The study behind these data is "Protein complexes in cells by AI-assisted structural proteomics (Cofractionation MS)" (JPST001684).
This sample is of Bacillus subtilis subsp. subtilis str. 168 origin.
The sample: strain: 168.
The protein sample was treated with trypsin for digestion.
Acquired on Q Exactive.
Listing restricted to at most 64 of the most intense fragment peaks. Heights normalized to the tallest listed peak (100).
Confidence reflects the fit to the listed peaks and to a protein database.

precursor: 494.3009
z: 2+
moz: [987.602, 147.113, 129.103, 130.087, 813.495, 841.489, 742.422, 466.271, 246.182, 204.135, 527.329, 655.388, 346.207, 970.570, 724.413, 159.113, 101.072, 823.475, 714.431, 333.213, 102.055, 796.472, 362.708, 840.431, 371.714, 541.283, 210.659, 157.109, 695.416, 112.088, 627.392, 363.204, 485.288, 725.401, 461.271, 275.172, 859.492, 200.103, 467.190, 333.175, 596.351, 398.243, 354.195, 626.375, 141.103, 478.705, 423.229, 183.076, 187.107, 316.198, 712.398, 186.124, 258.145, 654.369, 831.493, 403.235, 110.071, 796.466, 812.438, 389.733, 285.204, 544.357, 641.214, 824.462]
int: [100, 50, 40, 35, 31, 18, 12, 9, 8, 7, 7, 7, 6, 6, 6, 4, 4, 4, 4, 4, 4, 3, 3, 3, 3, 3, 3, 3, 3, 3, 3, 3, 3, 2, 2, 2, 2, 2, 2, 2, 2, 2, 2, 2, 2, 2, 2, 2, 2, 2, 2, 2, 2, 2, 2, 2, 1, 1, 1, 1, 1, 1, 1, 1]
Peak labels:
- y1 +K, 147.113
- y2 +V, 246.182
- y3 +S, 333.213
- y4 +Q, 461.271
- y7 +KIE, 831.493
- b2 +RK, 285.204
- b4 +IE, 527.329
- b5 +Q, 655.388
- b6 +S, 742.422
- b6²⁺, 371.714
- b7 +V, 841.489
- y1-H2O, 129.103
- y1-NH3, 130.087
- b6-H2O, 724.413
- b6-NH3, 725.401
- b6-H2O²⁺, 362.708
- b6-NH3²⁺, 363.204
- b7-H2O, 823.475
- b7-NH3, 824.462
- a5, 627.392
- a7, 813.495
- int SV-CO, 159.113
- int SV, 187.107
- imm(Q), 101.072
- imm(E), 102.055
- imm(R-NH3), 112.088
Sequence: RKIEQSVK (almost certain, 99%)
Modifications: none
Molecular formula: C42H78N14O13
Calculated mass: 986.5873 Da
Mass error: -0.0 ppm
Bonds covered: 6 of 7
From protein: Uncharacterized protein YdcI (ydcI, O31489)
Residues the ladder does not order: I3-E4